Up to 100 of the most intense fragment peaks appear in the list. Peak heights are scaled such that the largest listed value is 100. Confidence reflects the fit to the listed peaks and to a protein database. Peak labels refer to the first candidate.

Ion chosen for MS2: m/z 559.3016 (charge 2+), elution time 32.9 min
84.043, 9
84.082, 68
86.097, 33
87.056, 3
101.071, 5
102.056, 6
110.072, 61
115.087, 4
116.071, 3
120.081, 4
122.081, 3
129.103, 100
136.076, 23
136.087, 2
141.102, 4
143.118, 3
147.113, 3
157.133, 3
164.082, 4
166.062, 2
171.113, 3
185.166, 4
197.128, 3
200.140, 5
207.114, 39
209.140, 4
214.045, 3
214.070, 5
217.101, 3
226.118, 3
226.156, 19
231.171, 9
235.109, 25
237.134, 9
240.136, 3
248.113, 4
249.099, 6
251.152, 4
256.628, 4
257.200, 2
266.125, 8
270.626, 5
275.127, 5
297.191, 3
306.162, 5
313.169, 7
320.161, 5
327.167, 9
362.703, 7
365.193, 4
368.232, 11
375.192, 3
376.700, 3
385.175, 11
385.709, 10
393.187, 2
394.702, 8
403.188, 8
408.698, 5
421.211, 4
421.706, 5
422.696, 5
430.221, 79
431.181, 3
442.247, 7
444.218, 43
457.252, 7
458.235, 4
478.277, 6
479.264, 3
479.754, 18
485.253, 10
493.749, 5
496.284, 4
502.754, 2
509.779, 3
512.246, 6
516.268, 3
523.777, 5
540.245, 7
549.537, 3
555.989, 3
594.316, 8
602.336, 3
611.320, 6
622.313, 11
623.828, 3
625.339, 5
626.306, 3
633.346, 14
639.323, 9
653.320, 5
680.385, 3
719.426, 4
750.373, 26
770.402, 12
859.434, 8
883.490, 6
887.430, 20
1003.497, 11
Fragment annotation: imm L/I 86.097, imm Q 101.071, imm H 110.072, imm Y 136.076, a2+ 207.114, b2-H2O+ 217.101, y2+ 231.171, b2+ 235.109, y4-NH3++ 240.136, internal QHV 365.193, y3+ 368.232, y6++ 385.709, internal HHQ 403.188, y7++ 442.247, b7++ 444.218, y4-H2O+ 478.277, y4-NH3+ 479.264, b4+ 485.253, b8++ 493.749, y4+ 496.284, internal IHHQ 516.268, y8++ 523.777, internal HHQH 540.245, a5+ 594.316, b5+ 622.313, y5+ 633.346, b6+ 750.373, y6+ 770.402, a7+ 859.434, y7+ 883.490, b7+ 887.430
Best candidate: AYIHHQHVL - secure
Modifications: none
Precursor mass error: +5.2 ppm
Share of listed intensity explained: 43%
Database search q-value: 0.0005
Protein match: Cyclin-dependent kinase 15 (CDK15, Q96Q40)
Species: Homo sapiens
Observed mass: 1116.589 Da
Residues the ladder does not order: none

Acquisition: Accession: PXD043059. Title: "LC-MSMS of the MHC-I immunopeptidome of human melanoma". The biological material was derived from Homo sapiens. The sample: extract: MHC class I immunoprecipitated peptides. Keep in mind that nobody digested this sample with a protease before measuring it. Analysis was carried out on orbitrap.